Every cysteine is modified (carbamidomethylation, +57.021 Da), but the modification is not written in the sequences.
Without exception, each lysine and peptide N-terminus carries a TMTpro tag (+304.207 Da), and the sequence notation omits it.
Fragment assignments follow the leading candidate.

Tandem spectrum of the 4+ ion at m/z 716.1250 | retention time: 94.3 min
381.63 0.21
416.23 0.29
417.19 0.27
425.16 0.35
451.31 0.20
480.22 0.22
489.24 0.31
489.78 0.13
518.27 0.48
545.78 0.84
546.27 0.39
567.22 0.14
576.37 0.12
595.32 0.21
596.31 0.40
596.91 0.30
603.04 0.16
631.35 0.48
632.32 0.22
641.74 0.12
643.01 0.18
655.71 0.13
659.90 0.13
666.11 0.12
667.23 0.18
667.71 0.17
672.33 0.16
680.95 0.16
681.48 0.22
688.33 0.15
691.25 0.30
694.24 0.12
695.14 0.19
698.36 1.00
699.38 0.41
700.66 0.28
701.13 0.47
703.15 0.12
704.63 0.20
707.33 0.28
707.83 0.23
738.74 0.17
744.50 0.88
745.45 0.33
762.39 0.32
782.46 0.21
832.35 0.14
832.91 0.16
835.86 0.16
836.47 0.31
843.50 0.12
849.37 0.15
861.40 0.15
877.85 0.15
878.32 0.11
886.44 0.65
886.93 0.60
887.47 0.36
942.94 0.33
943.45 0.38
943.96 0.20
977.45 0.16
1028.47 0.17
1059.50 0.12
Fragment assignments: 417.19 [y4] | 518.27 [y5] | 576.37 [b3] | 631.35 [y6] | 632.32 [y6 isotope] | 691.25 [b4] | 744.50 [y7] | 745.45 [y7 isotope] | 762.39 [b5] | 835.86 [y16++] | 843.50 [y8] | 849.37 [b6] | 861.40 [b14++] | 886.44 [y17++] | 943.45 [y18++] | 977.45 [b7] | 1028.47 [y10] | 1059.50 [b18++]
Ranked matches:
  EAADASQLTDEDIGLANVILTNGAR [firm, 99%]
PTMs: only the fixed ones; Chemical formula: C114[13C]7H202N32[15N]2O45; Calculated monoisotopic mass: 2860.4739 Da; Precursor error: -1.0 ppm; Share of listed intensity explained: 31%; Backbone bonds with an ion: 14 of 24; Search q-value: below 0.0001; Protein match: Pup ligase PafA-like protein (KY5_1449c, A0A291Q4P5); Residues: 67-91; Species: Streptomyces formicae; Residues the ladder does not order: E1-A3, D10-G14, A16-N17, N22-R25

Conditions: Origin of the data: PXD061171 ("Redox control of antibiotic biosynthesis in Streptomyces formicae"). Sampled organism(s): Streptomyces formicae. Sample details: material: whole-cell biomass; medium: SFM agar; time: 5 days growth. Proteins were cut into peptides with trypsin. Fragment spectra were generated by CID and measured on Orbitrap Eclipse. Low-resolution MS/MS; allow 0.5 m/z on fragment masses.